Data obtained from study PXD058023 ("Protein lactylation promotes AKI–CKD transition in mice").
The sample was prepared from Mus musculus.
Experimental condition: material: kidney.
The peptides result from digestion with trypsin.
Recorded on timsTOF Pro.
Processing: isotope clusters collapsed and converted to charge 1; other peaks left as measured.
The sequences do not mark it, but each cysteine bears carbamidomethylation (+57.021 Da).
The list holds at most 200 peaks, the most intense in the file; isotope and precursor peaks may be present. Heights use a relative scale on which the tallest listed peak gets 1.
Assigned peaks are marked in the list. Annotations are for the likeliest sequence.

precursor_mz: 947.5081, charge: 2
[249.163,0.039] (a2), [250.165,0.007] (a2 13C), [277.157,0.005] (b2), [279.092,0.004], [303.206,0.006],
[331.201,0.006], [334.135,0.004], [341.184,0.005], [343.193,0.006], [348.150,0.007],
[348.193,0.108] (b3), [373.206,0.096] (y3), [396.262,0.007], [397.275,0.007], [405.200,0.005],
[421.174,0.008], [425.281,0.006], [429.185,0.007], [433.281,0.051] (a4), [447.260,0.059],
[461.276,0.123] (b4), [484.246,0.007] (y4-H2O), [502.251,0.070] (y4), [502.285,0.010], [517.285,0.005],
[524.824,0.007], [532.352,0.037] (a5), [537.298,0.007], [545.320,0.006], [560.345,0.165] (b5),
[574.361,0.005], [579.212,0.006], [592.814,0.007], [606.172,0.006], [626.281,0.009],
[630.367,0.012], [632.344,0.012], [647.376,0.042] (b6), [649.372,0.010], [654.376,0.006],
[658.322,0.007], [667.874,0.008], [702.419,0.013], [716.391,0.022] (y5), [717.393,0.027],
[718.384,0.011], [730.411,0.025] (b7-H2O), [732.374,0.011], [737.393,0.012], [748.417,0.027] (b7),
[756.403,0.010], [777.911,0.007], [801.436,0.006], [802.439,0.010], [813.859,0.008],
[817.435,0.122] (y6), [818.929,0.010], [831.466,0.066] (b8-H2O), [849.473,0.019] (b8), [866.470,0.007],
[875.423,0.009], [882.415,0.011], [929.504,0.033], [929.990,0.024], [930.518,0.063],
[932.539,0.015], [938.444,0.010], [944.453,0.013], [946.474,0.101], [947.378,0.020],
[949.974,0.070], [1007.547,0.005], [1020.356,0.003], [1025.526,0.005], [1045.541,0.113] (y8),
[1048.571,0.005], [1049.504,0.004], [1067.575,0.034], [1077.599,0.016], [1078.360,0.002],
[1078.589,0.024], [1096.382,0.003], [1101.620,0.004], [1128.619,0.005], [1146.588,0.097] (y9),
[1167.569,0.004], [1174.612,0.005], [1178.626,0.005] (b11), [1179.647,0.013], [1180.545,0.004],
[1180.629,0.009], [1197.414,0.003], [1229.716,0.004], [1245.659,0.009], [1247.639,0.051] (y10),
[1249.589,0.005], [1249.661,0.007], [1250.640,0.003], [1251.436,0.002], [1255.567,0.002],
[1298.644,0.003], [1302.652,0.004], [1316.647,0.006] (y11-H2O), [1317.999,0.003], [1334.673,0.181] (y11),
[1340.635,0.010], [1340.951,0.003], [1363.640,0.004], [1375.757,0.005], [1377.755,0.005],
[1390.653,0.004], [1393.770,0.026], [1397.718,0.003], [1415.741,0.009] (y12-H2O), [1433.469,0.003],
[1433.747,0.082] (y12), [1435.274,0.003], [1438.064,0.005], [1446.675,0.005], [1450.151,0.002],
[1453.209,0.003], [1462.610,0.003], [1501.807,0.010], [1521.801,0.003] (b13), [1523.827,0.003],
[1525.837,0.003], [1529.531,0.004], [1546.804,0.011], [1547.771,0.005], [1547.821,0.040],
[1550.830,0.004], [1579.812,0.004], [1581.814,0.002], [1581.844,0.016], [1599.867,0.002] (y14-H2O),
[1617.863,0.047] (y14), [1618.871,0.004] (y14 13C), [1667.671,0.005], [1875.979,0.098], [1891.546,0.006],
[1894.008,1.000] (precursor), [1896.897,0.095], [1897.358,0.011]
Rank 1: YIAIVSTTVETK[hydroxyisobutyryl]EPEK
Assignment confidence: high, 90%
Modified residues: hydroxyisobutyrylation on K12
Molecular formula: C85H140N18O30
Calculated monoisotopic mass: 1892.9983 Da
Share of listed intensity explained: 66%
Backbone bonds with an ion: 11 of 15
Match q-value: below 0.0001
Protein match: Rab GDP dissociation inhibitor beta (Gdi2, Q61598)
Residues: 349-364
Taxon: Mus musculus
Neutral mass: 1893.002 Da
Order not fixed by the main ion series: Y1-I2, V9-E10, P14-K16